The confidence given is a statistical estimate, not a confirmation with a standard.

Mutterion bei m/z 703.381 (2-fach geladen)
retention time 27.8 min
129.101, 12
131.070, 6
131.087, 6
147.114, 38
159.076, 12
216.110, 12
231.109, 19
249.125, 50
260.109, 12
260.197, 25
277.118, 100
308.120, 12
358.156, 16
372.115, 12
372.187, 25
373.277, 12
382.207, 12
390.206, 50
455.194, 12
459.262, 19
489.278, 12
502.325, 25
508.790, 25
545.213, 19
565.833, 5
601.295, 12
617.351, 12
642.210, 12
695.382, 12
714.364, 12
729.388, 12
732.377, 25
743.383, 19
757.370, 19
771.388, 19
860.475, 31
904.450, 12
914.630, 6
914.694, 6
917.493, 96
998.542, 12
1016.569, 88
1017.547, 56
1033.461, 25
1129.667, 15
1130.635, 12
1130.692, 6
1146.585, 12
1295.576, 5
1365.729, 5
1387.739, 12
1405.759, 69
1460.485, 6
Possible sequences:
  EFIVGKDDELLK [confident, 99%]
PTMs: none | Share of listed intensity explained: 65% | Cleavages seen: 10 of 11 | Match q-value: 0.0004
Interpreted peaks: y1 = 147.114, y2 = 260.197, y3 = 373.277, y4 = 502.325, y5 = 617.351, y6 = 732.377, y7 = 860.475, y8 = 917.493, y8++ = 459.262, y9 = 1016.569, y9++ = 508.790, y10 = 1129.667, b2 = 277.118, b3 = 390.206, b4 = 489.278, b8 = 904.450, b10 = 1146.585, y6-H2O = 714.364, y9-H2O = 998.542, b3-H2O = 372.187, a2 = 249.125, parent = 1405.759

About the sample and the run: Sample species: Cicer arietinum. Cleavage enzyme: trypsin. Instrument of acquisition: TripleTOF 6600.